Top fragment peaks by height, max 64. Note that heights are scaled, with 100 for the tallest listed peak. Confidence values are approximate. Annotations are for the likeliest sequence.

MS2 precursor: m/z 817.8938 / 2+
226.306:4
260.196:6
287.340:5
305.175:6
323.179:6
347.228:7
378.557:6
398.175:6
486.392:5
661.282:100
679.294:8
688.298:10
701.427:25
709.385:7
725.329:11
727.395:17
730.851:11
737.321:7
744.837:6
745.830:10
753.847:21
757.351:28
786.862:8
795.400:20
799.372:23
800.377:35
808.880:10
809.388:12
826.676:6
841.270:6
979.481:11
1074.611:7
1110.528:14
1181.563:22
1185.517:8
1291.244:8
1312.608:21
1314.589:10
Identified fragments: 260.20: y2 +LK, 347.23: y3 +S, 979.48: y9, 1110.53: y10 +M, 1181.56: y11 +A, 1312.61: y12 +M, 725.33: y13++ +H, 753.85: y14++ +G, 323.18: b3 +KGH, 688.30: b13++, 744.84: b14++ +L, 305.18: b3-H2O, 679.29: b13-H2O++, 808.88: p-H2O++, 809.39: p-NH3++
Candidate: KGHMAMHDGTTVSLK and a sodium ion in place of a proton (+21.982 Da), position not fixed by the fragments, 90%
Protein match: Basic juvenile hormone-suppressible protein 1 (LOC113509921, A0A6J1WF64)
Location: 354-368
Organism: Galleria mellonella

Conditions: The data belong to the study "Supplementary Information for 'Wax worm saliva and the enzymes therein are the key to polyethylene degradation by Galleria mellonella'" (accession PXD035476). Sample origin: Galleria mellonella. The sample: material: saliva; time: larva; medium: beeswax. Proteins were digested with trypsin. Instrument for these spectra: Q Exactive HF.